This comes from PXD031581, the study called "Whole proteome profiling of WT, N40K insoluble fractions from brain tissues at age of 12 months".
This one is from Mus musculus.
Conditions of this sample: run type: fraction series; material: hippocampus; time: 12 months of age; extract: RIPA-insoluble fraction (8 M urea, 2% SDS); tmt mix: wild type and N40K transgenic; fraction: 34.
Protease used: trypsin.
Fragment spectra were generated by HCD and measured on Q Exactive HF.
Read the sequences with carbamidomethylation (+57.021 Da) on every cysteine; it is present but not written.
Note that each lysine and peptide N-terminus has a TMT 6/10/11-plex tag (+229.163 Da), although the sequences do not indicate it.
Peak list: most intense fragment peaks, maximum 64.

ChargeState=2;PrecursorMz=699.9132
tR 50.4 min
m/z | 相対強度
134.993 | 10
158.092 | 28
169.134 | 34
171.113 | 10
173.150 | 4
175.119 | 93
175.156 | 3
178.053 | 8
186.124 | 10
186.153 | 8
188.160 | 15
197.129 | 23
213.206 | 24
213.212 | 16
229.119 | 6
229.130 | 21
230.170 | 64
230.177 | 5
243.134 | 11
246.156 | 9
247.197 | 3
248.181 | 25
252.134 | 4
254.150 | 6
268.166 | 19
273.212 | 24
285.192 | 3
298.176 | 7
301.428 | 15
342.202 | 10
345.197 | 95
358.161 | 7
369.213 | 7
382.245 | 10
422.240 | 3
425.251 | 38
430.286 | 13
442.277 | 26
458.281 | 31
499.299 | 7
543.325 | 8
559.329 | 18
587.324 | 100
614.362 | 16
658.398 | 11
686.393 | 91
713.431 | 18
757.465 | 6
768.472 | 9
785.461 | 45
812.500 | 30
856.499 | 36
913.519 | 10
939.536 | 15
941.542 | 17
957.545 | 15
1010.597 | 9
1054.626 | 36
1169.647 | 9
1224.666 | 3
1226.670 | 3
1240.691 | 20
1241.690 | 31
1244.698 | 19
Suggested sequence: DLEVVATPVAR
Match confidence: very high, 99%
Modifications: only the fixed ones
Formula: C59[13C]4H108N15[15N]O19
Matched intensity: 76%
Taxon: Mus musculus
Observed mass: 1397.812 Da
Stretches of unproven order: P8-V9
Matched peaks:
158.09: y1-NH3
169.13: int. PV-CO
171.11: int. VA
175.12: y1
197.13: int. PV
229.12: int. EV
229.13: y2-NH3
230.17: tag ion
243.13: int. LE
246.16: y2
268.17: int. PVA
298.18: int. TPV
342.20: int. LEV
345.20: b1
369.21: int. VATP
425.25: y4-NH3
430.29: a2
442.28: y4
458.28: b2
543.33: y5
559.33: a3
587.32: b3
614.36: y6
658.40: a4
686.39: b4
713.43: y7
757.47: a5
785.46: b5
812.50: y8
856.50: b6
939.54: b7-H2O
941.54: y9
957.55: b7
1054.63: y10